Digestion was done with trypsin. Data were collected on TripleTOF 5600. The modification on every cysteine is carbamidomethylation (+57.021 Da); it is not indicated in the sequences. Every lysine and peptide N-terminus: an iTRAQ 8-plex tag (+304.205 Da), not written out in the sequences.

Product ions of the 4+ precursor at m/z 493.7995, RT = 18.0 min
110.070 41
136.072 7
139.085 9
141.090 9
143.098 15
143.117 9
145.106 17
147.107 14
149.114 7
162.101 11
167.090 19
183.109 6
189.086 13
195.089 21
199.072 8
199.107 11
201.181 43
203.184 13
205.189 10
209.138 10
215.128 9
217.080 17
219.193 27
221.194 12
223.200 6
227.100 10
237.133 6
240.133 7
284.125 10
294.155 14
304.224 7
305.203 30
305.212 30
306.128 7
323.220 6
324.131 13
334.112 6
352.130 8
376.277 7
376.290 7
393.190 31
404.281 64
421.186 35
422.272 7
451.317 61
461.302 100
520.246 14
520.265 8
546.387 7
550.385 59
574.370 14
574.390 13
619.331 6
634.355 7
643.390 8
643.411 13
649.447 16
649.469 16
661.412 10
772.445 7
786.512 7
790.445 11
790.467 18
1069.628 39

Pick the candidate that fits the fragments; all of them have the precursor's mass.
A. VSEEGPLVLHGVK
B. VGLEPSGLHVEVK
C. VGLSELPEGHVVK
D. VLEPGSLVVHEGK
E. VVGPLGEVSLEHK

VGLSELPEGHVVK (C). Matched b and y ions by option: 3 for A, 5 for B, 11 for C, 2 for D and 2 for E.

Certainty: 99%
Labelled peaks: 451.317 [y1]; 550.385 [y2]; 649.447 [y3]; 786.512 [y4]; 422.272 [y5²⁺]; 1069.628 [y7]; 404.281 [b1]; 461.302 [b2]; 574.390 [b3]; 661.412 [b4]; 790.467 [b5]; 643.411 [b4-H2O]; 772.445 [b5-H2O]; 376.290 [a1]; 546.387 [a3]; 167.090 [int GH-CO]; 189.086 [int SE-CO]; 195.089 [int GH]; 199.072 [int SE-H2O]; 199.107 [int PE-CO]; 209.138 [int HV-CO]; 217.080 [int SE]; 227.100 [int PE]; 237.133 [int HV]; 284.125 [int PEG]; 294.155 [int GHV]; 324.131 [int EGH]; 110.070 [H immonium]; 305.212 [tag ion]